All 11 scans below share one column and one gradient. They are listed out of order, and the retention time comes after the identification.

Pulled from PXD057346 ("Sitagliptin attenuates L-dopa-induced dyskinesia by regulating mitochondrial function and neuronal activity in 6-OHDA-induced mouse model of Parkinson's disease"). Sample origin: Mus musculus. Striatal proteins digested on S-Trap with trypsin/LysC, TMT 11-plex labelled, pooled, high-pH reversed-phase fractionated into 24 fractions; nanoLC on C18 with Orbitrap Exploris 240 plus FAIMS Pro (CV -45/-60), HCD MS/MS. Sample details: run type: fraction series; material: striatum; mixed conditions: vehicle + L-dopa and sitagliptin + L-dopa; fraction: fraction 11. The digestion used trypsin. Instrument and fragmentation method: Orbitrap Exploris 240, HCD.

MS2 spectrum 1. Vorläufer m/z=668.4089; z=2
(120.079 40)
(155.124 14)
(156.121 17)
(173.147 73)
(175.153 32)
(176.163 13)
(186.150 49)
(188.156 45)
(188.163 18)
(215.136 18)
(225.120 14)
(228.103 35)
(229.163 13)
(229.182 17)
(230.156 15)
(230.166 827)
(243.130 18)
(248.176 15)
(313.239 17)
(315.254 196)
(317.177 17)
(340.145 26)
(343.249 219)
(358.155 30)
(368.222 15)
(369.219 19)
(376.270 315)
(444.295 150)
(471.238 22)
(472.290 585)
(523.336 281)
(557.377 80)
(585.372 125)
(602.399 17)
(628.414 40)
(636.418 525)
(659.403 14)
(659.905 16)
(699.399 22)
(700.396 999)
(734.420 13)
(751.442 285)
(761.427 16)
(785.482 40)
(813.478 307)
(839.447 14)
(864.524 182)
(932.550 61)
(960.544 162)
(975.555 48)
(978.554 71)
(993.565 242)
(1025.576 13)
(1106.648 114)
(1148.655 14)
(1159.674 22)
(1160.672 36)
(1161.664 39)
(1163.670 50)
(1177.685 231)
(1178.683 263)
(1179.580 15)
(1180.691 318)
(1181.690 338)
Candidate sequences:
1. [TMT6plex]-LEIDLFK[TMT6plex]	0.99
Identified fragments: 120.079 -> immonium F, 215.136 -> EI-CO internal, 225.120 -> EI-H2O internal, 230.166 -> tag ion, 243.130 -> EI internal, 315.254 -> a1, 340.145 -> EID-H2O internal, 343.249 -> b1, 358.155 -> EID internal, 376.270 -> y1, 444.295 -> a2, 471.238 -> EIDL internal, 472.290 -> b2, 523.336 -> y2, 557.377 -> a3, 585.372 -> b3, 636.418 -> y3, 659.403 -> parent-H2O^2+, 659.905 -> parent-H2O^2+ M+1, 700.396 -> b4, 734.420 -> y4-NH3, 751.442 -> y4, 785.482 -> a5, 813.478 -> b5, 864.524 -> y5, 932.550 -> a6, 960.544 -> b6, 975.555 -> y6-H2O, 993.565 -> y6
RT (min): 94.0

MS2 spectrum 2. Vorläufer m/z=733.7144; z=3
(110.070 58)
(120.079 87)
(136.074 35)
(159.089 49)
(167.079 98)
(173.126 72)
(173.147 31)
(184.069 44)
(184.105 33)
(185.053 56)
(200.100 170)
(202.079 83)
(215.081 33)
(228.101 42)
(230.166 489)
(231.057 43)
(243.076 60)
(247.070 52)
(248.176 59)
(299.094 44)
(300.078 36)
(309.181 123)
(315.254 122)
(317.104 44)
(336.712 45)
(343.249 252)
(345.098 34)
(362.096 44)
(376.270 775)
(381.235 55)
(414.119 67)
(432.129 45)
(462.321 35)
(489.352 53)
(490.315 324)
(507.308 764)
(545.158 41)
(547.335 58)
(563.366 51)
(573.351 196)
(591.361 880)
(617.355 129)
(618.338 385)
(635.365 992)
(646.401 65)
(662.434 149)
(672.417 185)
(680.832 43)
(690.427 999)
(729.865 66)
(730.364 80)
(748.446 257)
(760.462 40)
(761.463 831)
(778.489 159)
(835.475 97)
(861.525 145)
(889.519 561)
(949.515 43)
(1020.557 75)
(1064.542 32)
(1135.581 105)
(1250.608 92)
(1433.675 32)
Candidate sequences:
1. [TMT6plex]-IFTVAQMDDNSIQMK[TMT6plex]	0.99
Identified fragments: 120.079 -> immonium F, 184.069 -> NS-H2O internal, 200.100 -> AQ internal, 202.079 -> NS internal, 230.166 -> tag ion, 231.057 -> DD internal, 247.070 -> MD internal, 299.094 -> DNS-H2O internal, 315.254 -> a1, 317.104 -> DNS internal, 343.249 -> b1, 345.098 -> DDN internal, 362.096 -> MDD internal, 376.270 -> y1, 432.129 -> DDNS internal, 462.321 -> a2, 490.315 -> b2, 507.308 -> y2, 563.366 -> a3, 573.351 -> b3-H2O, 591.361 -> b3, 617.355 -> y3-H2O, 618.338 -> y3-NH3, 635.365 -> y3, 662.434 -> a4, 672.417 -> b4-H2O, 690.427 -> b4, 748.446 -> y4, 761.463 -> b5, 835.475 -> y5, 861.525 -> a6, 889.519 -> b6, 949.515 -> y6, 1020.557 -> b7, 1064.542 -> y7, 1135.581 -> b8, 1250.608 -> b9, 1433.675 -> b11-H2O
RT (min): 90.8

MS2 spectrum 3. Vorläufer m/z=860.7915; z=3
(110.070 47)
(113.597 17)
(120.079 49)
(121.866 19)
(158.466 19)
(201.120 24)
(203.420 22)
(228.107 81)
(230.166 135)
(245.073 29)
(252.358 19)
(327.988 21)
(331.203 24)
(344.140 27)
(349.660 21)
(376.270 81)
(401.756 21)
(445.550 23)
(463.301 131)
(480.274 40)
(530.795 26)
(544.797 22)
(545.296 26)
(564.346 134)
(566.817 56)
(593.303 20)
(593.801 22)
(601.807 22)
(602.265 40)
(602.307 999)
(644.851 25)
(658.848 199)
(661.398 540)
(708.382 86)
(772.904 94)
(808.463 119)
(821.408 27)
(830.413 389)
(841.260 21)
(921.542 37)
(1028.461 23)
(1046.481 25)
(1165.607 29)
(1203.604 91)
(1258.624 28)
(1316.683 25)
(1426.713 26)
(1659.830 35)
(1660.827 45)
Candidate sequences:
1. [TMT6plex]-K[TMT6plex]NEEEDIVEDLFPTSK[TMT6plex]	0.99
Identified fragments: 120.079 -> immonium F, 230.166 -> tag ion, 245.073 -> ED internal, 331.203 -> y4^2+, 344.140 -> VED internal, 376.270 -> y1, 463.301 -> y2, 480.274 -> b4^2+, 544.797 -> b5^2+, 545.296 -> b5^2+ M+1, 564.346 -> y3, 593.303 -> b6-H2O^2+, 593.801 -> b6-H2O^2+ M+1, 602.307 -> b6^2+, 658.848 -> b7^2+, 661.398 -> y4, 708.382 -> b8^2+, 772.904 -> b9^2+, 808.463 -> y5, 821.408 -> b10-H2O^2+, 830.413 -> b10^2+, 921.542 -> y6, 1165.607 -> y8, 1203.604 -> b6, 1316.683 -> b7, 1659.830 -> b10, 1660.827 -> b10 M+1
RT (min): 84.9

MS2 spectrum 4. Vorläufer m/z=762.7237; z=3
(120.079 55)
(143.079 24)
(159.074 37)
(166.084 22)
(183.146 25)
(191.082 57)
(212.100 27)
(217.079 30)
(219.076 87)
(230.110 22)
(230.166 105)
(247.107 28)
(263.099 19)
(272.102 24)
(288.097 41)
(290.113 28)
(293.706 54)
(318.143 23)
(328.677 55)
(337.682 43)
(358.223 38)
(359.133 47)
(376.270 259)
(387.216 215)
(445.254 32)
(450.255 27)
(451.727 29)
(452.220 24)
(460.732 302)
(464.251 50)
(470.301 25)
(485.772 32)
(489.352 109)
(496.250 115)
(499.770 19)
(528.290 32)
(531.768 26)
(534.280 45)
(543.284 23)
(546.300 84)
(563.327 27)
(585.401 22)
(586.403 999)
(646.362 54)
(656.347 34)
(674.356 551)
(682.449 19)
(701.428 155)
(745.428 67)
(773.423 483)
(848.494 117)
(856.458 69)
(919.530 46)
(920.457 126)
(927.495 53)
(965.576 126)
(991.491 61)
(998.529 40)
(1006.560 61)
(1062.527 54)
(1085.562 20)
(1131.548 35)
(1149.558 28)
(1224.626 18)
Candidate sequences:
1. [TMT6plex]-QSTQVM[Oxidation]AASMSAFDPLK[TMT6plex]	0.99
Identified fragments: 120.079 -> immonium F, 143.079 -> AA internal, 159.074 -> AS internal, 191.082 -> M[Oxidation]A-CO internal, 212.100 -> TQ-H2O internal, 219.076 -> M[Oxidation]A internal, 230.110 -> TQ internal, 230.166 -> tag ion, 247.107 -> VM[Oxidation] internal, 263.099 -> FD internal, 290.113 -> M[Oxidation]AA internal, 293.706 -> y3^2+, 318.143 -> VM[Oxidation]A internal, 358.223 -> b1, 376.270 -> y1, 445.254 -> b2, 489.352 -> y2, 528.290 -> b3-H2O, 546.300 -> b3, 586.403 -> y3, 646.362 -> a4, 656.347 -> b4-H2O, 674.356 -> b4, 701.428 -> y4, 745.428 -> a5, 773.423 -> b5, 848.494 -> y5, 856.458 -> b6-CH4SO, 919.530 -> y6, 920.457 -> b6, 927.495 -> b7-CH4SO, 991.491 -> b7, 998.529 -> b8-CH4SO, 1006.560 -> y7, 1062.527 -> b8, 1085.562 -> b9-CH4SO, 1131.548 -> b9-H2O, 1149.558 -> b9, 1224.626 -> y9
RT (min): 77.7

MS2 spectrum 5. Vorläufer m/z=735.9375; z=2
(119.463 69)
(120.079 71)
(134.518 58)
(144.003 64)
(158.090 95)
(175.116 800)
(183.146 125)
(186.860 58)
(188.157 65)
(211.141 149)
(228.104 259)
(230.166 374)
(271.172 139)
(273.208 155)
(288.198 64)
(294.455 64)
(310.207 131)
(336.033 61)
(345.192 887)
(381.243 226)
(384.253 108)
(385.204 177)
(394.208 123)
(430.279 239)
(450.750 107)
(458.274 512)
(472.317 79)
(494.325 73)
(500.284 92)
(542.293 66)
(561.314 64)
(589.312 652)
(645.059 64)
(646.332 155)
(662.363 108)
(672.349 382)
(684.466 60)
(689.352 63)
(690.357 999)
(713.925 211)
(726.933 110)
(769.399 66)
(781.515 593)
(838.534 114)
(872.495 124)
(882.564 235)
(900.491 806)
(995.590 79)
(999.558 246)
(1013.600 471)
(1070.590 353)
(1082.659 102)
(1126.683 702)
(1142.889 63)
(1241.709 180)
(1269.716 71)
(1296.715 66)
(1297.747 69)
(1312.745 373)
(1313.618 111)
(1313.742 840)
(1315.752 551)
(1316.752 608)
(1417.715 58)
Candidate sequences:
1. [TMT6plex]-DIMTPLVALLR	0.99
Identified fragments: 158.090 -> y1-NH3, 175.116 -> y1, 183.146 -> PL-CO internal, 211.141 -> PL internal, 230.166 -> tag ion, 271.172 -> y2-NH3, 288.198 -> y2, 310.207 -> PLV internal, 345.192 -> b1, 381.243 -> PLVA internal, 384.253 -> y3-NH3, 430.279 -> a2, 458.274 -> b2, 472.317 -> y4, 494.325 -> PLVAL internal, 561.314 -> a3, 589.312 -> b3, 662.363 -> a4, 672.349 -> b4-H2O, 684.466 -> y6, 690.357 -> b4, 726.933 -> parent-H2O^2+, 769.399 -> b5-H2O, 781.515 -> y7, 872.495 -> a6, 882.564 -> y8, 900.491 -> b6, 995.590 -> y9-H2O, 999.558 -> b7, 1013.600 -> y9, 1070.590 -> b8, 1126.683 -> y10
RT (min): 113.2

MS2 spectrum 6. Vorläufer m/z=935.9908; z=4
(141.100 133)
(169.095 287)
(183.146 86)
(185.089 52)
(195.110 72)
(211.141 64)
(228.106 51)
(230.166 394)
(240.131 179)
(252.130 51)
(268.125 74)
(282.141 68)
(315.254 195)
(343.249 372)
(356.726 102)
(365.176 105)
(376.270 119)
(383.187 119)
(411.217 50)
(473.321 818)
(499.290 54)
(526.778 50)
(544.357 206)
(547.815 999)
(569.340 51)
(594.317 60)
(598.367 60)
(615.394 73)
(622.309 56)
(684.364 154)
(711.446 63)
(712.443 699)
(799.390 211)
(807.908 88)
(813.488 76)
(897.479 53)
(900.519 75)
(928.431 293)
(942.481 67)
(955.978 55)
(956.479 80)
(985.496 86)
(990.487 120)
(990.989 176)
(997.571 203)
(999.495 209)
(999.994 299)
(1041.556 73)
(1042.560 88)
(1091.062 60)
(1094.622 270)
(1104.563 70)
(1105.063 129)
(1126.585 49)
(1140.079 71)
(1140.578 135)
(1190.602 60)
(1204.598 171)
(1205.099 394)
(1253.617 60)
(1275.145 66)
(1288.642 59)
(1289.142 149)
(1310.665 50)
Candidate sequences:
1. [TMT6plex]-LPEDDEPPARPPAPAGASPLAEPAAPPSTPAAPK[TMT6plex]	0.99
Identified fragments: 141.100 -> PA-CO internal, 169.095 -> PA internal, 183.146 -> PL-CO internal, 185.089 -> SP internal, 195.110 -> PP internal, 211.141 -> PL internal, 230.166 -> tag ion, 240.131 -> APA internal, 282.141 -> PPS internal, 315.254 -> a1, 343.249 -> b1, 356.726 -> y5^2+, 376.270 -> y1, 383.187 -> PPST internal, 411.217 -> PLAE internal, 473.321 -> y2, 499.290 -> y8^2+, 544.357 -> y3, 547.815 -> y9^2+, 569.340 -> b3, 598.367 -> y4-NH3, 615.394 -> y4, 684.364 -> b4, 712.443 -> y5, 799.390 -> b5, 807.908 -> b13^2+, 813.488 -> y6, 900.519 -> y7, 928.431 -> b6, 955.978 -> b17^2+, 956.479 -> b17^2+ M+1, 990.487 -> b18-H2O^2+, 990.989 -> b18-NH3^2+, 997.571 -> y8, 999.495 -> b18^2+, 999.994 -> b18^2+ M+1, 1094.622 -> y9, 1104.563 -> b20^2+, 1105.063 -> b20^2+ M+1, 1140.079 -> b21^2+, 1140.578 -> b21^2+ M+1, 1204.598 -> b22^2+, 1205.099 -> b22^2+ M+1, 1288.642 -> b24^2+, 1289.142 -> b24^2+ M+1
RT (min): 72.4

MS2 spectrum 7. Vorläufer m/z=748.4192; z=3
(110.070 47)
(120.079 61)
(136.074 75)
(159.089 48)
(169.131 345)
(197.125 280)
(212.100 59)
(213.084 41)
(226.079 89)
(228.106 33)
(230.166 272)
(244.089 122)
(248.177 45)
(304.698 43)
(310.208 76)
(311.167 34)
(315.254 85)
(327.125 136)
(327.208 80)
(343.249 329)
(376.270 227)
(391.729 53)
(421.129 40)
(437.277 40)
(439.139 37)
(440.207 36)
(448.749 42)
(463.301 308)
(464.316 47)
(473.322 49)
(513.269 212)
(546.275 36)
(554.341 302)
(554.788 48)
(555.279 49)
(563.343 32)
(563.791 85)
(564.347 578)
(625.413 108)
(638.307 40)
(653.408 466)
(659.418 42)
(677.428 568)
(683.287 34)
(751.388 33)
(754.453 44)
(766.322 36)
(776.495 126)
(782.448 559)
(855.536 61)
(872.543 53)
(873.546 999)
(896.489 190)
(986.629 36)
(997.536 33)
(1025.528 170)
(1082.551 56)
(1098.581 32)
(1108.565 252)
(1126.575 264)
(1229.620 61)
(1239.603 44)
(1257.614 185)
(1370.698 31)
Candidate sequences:
1. [TMT6plex]-IPNVENETMIPVLTSK[TMT6plex]	0.99
Identified fragments: 169.131 -> PV-CO internal, 197.125 -> PV internal, 212.100 -> PN internal, 226.079 -> EN-H2O internal, 230.166 -> tag ion, 244.089 -> EN internal, 310.208 -> IPV internal, 311.167 -> PNV internal, 315.254 -> a1, 343.249 -> b1, 376.270 -> y1, 437.277 -> y6^2+, 440.207 -> PNVE internal, 463.301 -> y2, 554.341 -> b3, 564.347 -> y3, 625.413 -> a4, 653.408 -> b4, 659.418 -> y4-H2O, 677.428 -> y4, 683.287 -> PNVENE internal, 754.453 -> a5, 776.495 -> y5, 782.448 -> b5, 855.536 -> y6-H2O, 873.546 -> y6, 896.489 -> b6, 986.629 -> y7, 997.536 -> a7, 1025.528 -> b7, 1098.581 -> a8, 1108.565 -> b8-H2O, 1126.575 -> b8, 1229.620 -> a9, 1239.603 -> b9-H2O, 1257.614 -> b9, 1370.698 -> b10
RT (min): 97.1

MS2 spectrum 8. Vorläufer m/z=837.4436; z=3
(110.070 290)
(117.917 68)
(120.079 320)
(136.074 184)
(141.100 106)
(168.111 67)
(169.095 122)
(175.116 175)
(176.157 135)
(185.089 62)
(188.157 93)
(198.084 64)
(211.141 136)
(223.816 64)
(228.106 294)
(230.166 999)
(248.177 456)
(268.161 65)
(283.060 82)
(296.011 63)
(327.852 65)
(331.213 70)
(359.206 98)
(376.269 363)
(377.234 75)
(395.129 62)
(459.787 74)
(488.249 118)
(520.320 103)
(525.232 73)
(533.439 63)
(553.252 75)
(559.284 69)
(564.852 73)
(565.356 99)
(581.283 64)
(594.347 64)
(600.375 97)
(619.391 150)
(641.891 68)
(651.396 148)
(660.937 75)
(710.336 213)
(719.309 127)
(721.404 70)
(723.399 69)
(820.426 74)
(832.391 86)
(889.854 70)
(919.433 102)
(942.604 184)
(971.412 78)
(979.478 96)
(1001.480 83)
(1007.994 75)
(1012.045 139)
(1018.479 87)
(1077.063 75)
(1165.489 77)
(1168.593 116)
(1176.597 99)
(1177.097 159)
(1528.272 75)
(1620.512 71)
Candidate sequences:
1. [TMT6plex]-EEAC[Carbamidomethyl]LSVC[Carbamidomethyl]FSRPLIVGSK[TMT6plex]	0.99
Identified fragments: 120.079 -> immonium F, 230.166 -> tag ion, 331.213 -> a1, 359.206 -> b1, 376.269 -> y1, 395.129 -> C[Carbamidomethyl]FS internal, 488.249 -> b2, 520.320 -> y3, 559.284 -> b3, 619.391 -> y4, 719.309 -> b4, 832.391 -> b5, 919.433 -> b6, 942.604 -> y7, 1012.045 -> y16^2+, 1018.479 -> b7
RT (min): 76.4

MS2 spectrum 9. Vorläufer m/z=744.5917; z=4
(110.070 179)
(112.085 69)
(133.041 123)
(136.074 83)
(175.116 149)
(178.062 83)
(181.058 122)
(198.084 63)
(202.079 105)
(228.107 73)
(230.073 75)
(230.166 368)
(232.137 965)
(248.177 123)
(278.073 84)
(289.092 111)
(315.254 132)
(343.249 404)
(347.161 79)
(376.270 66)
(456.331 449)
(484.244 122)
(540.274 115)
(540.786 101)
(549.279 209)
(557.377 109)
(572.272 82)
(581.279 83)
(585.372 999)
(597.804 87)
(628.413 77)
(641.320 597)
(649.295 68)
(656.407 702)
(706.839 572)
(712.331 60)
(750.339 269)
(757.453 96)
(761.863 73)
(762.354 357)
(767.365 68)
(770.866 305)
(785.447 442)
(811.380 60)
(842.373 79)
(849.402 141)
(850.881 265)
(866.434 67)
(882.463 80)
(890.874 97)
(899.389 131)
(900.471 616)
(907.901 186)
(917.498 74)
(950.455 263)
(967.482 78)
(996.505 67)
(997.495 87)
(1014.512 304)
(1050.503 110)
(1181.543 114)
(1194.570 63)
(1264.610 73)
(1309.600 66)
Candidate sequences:
1. [TMT6plex]-LIEAEDNM[Oxidation]NC[Carbamidomethyl]QMSNITVTYRDGR	0.99
Identified fragments: 112.085 -> immonium R-NH3, 133.041 -> immonium C(cam), 136.074 -> immonium Y, 175.116 -> y1, 202.079 -> SN internal, 230.073 -> DN internal, 230.166 -> tag ion, 232.137 -> y2, 289.092 -> C[Carbamidomethyl]Q internal, 315.254 -> a1, 343.249 -> b1, 347.161 -> y3, 456.331 -> b2, 484.244 -> y8^2+, 540.786 -> y9^2+, 557.377 -> a3, 585.372 -> b3, 597.804 -> y10^2+, 628.413 -> a4, 641.320 -> y11^2+, 649.295 -> y5-NH3, 656.407 -> b4, 706.839 -> y12^2+, 750.339 -> y6-NH3, 757.453 -> a5, 761.863 -> y13-H2O^2+, 762.354 -> y13-NH3^2+, 767.365 -> y6, 770.866 -> y13^2+, 785.447 -> b5, 842.373 -> y14-NH3^2+, 849.402 -> y7-NH3, 850.881 -> y14^2+, 866.434 -> y7, 882.463 -> b6-H2O, 899.389 -> y15-NH3^2+, 900.471 -> b6, 907.901 -> y15^2+, 950.455 -> y8-NH3, 967.482 -> y8, 996.505 -> b7-H2O, 997.495 -> b7-NH3, 1014.512 -> b7, 1264.610 -> y11-NH3
RT (min): 62.3

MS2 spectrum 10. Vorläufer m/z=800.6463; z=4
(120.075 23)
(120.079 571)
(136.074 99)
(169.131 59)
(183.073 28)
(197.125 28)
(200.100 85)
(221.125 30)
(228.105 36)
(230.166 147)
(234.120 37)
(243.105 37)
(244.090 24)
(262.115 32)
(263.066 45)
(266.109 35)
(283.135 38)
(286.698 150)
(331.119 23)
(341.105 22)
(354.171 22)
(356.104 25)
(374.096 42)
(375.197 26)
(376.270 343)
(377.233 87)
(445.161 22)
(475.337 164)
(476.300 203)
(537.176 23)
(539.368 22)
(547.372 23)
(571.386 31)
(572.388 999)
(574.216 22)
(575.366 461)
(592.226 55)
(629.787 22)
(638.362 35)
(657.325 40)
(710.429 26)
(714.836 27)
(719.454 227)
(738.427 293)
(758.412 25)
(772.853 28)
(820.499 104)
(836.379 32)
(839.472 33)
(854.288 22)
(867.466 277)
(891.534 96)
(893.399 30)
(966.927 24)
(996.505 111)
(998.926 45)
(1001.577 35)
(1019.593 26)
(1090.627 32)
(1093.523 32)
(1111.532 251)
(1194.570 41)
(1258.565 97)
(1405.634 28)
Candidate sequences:
1. [TMT6plex]-FVVYEEDM[Oxidation]FSDQNFLAQATFPVK[TMT6plex]	0.99
Identified fragments: 120.079 -> immonium F, 136.074 -> immonium Y, 169.131 -> PV-CO internal, 197.125 -> PV internal, 200.100 -> AQ internal, 230.166 -> tag ion, 234.120 -> NF-CO internal, 243.105 -> QN internal, 244.090 -> DQ internal, 262.115 -> NF internal, 263.066 -> DM[Oxidation] internal, 286.698 -> y3^2+, 331.119 -> SDQ internal, 375.197 -> NFL internal, 376.270 -> y1, 377.233 -> b1, 445.161 -> SDQN internal, 475.337 -> y2, 476.300 -> b2, 537.176 -> YEED internal, 547.372 -> a3, 572.388 -> y3, 575.366 -> b3, 710.429 -> a4, 719.454 -> y4, 738.427 -> b4, 820.499 -> y5, 839.472 -> a5, 867.466 -> b5, 891.534 -> y6, 996.505 -> b6, 1001.577 -> y7-H2O, 1019.593 -> y7, 1090.627 -> y8, 1093.523 -> b7-H2O, 1111.532 -> b7, 1194.570 -> b8-CH4SO, 1258.565 -> b8, 1405.634 -> b9
RT (min): 116.0

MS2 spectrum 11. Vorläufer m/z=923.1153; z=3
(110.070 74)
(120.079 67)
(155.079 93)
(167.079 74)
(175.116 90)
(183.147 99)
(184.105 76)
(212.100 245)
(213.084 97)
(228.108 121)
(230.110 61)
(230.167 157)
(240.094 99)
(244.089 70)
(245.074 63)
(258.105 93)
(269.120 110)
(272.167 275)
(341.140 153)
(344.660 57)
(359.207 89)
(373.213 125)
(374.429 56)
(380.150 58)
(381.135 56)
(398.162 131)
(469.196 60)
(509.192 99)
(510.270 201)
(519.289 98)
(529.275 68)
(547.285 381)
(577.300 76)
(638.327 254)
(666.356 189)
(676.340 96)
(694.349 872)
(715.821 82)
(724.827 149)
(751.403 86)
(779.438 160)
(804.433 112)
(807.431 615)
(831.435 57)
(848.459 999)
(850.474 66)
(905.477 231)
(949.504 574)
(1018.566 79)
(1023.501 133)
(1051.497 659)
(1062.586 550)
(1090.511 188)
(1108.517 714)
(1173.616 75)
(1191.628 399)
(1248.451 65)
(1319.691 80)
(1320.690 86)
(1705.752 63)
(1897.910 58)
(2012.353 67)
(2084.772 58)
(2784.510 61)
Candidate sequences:
1. [TMT6plex]-ESTFLDEGPNEQEITPLQHTPR	0.99
Identified fragments: 110.070 -> immonium H, 120.079 -> immonium F, 155.079 -> GP internal, 175.116 -> y1, 184.105 -> PN-CO internal, 212.100 -> PN internal, 230.110 -> EQ-CO internal, 230.167 -> tag ion, 240.094 -> EQ-H2O internal, 244.089 -> NE internal, 245.074 -> DE internal, 258.105 -> EQ internal, 269.120 -> GPN internal, 272.167 -> y2, 341.140 -> PNE internal, 359.207 -> b1, 373.213 -> y3, 398.162 -> EGPN internal, 469.196 -> PNEQ internal, 510.270 -> y4, 519.289 -> a3, 529.275 -> b3-H2O, 547.285 -> b3, 577.300 -> PLQHT internal, 638.327 -> y5, 666.356 -> a4, 676.340 -> b4-H2O, 694.349 -> b4, 751.403 -> y6, 779.438 -> a5, 807.431 -> b5, 831.435 -> y7-NH3, 848.459 -> y7, 949.504 -> y8, 1023.501 -> a7, 1051.497 -> b7, 1062.586 -> y9, 1090.511 -> b8-H2O, 1108.517 -> b8, 1173.616 -> y10-H2O, 1191.628 -> y10, 1319.691 -> y11, 1320.690 -> y11 M+1, 1705.752 -> b13
RT (min): 65.1